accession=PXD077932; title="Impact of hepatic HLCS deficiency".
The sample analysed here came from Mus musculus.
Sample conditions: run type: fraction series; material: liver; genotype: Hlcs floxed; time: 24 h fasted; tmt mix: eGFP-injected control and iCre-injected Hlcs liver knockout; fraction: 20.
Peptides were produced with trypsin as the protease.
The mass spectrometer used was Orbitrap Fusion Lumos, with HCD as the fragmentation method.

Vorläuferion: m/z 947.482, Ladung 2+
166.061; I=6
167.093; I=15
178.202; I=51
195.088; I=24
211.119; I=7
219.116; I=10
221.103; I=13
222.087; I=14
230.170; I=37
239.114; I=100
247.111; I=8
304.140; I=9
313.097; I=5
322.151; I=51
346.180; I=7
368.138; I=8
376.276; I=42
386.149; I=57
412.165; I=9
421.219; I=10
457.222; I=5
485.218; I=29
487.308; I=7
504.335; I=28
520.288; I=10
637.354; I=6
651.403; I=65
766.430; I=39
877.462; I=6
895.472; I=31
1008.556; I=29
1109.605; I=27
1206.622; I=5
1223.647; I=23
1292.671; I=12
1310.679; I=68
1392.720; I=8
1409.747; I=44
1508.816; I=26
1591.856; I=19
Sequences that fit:
  THM(ox)VVSNTLEDFQK(tmt)	99%
PTMs: oxidation on M3 and a TMT 6/10/11-plex tag on K14
Molecular formula: C79[13C]4H133N20[15N]O27S
Theoretical neutral mass: 1892.9505 Da
Bond coverage: 12 of 13
From protein: Bifunctional glutamate/proline--tRNA ligase (Eprs1, Q8CGC7)
Protein's organism: Mus musculus
Marked peaks:
211.119 a2
219.116 internal M(ox)V-28
221.103 b2-18
230.170 whole tag
239.114 b2
247.111 internal M(ox)V
322.151 b3-64
346.180 internal M(ox)VV
368.138 b3-18
376.276 y1
386.149 b3
421.219 b4-64
457.222 a4
485.218 b4
487.308 y2-17
504.335 y2
520.288 b5-64
651.403 y3
766.430 y4
877.462 y5-18
895.472 y5
1008.556 y6
1109.605 y7
1206.622 y8-17
1223.647 y8
1292.671 y9-18
1310.679 y9
1392.720 y10-17
1409.747 y10
1508.816 y11
1591.856 y12-64